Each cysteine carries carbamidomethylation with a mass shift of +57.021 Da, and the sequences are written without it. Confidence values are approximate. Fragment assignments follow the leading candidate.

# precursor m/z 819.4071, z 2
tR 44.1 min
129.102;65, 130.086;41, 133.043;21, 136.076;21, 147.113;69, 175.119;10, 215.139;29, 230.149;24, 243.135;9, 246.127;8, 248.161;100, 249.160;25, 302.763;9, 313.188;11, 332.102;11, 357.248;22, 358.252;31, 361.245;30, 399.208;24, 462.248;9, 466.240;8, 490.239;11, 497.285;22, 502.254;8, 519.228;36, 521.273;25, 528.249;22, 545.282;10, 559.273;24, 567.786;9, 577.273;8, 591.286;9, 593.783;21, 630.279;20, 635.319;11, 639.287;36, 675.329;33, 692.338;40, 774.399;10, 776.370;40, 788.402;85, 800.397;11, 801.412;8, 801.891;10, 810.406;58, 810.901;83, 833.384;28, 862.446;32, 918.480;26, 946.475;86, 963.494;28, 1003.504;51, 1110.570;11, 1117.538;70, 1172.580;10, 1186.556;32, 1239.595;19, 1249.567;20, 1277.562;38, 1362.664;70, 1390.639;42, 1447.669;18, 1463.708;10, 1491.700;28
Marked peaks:
ion	m/z
y2	248.161
b9	946.475
y7-NH3	788.402
parent-NH3^2	810.901
b11	1117.538
a13	1362.664
y1	147.113
y1-H2O	129.102
parent-H2O^2	810.406
b10	1003.504
b13	1390.639
y1-NH3	130.086
b7	776.370
y6	692.338
b12	1277.562
b12^2	639.287
b6	675.329
y8	862.446
y3	361.245
int. LT	215.139
b8	833.384
b14	1491.700
y9	963.494
a9	918.480
y4	521.273
b4	399.208
y2-H2O	230.149
b11^2	559.273
b5	528.249
imm. C(cam)	133.043
a12	1249.567
b12-H2O^2	630.279
y11	1239.595
y5	635.319
y10	1110.570
int. GNC	332.102
a14	1463.708
b10^2	502.254
Peptide candidates: {"GGQREFTGLGNCLTK": "99%"}
PTMs: only the fixed ones; Error: +0.3 ppm; Cleavages seen: 11 of 14; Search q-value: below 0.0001; Source protein: ADP,ATP carrier protein (sesB, Q26365); Precursor neutral mass: 1636.800 Da; Stretches of unproven order: G1-R4

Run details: Organism: Drosophila melanogaster. Sample conditions: material: flight muscle. The protease used was trypsin. The instrument was Q Exactive HF, and the fragmentation method was HCD.